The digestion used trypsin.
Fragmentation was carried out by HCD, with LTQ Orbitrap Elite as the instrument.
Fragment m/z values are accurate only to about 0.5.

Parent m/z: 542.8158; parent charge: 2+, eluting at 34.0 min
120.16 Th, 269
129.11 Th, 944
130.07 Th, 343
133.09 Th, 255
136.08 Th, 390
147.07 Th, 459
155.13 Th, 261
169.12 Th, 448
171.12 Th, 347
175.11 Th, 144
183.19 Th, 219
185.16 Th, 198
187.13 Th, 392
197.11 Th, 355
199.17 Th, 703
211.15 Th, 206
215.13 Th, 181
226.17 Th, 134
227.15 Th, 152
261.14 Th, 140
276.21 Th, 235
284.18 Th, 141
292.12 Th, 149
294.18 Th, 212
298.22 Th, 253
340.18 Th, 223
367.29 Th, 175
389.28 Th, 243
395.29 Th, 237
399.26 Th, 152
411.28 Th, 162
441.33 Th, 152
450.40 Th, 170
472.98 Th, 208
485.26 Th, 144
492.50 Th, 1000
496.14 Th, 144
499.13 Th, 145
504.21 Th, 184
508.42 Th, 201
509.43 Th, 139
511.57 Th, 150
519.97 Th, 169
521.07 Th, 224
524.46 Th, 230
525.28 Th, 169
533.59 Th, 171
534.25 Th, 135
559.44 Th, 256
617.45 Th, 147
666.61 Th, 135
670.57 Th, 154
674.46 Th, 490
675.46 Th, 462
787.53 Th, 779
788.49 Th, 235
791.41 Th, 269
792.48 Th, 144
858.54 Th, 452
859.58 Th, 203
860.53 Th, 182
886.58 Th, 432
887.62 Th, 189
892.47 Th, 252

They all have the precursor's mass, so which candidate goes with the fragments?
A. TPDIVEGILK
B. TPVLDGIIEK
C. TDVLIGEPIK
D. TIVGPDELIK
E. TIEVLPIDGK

Selected: B, TPVLDGIIEK.

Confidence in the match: confident
Identified fragments: y9(2+) at 492.50, y1-H2O at 129.11, y7 at 787.53, b2 at 199.17, y6 at 674.46, y1 at 147.07, y8 at 886.58, a2 at 171.12, y5 at 559.44, b3 at 298.22, y3 at 389.28, y2 at 276.21, y7 13C at 788.49, y8 13C at 887.62, b4 at 411.28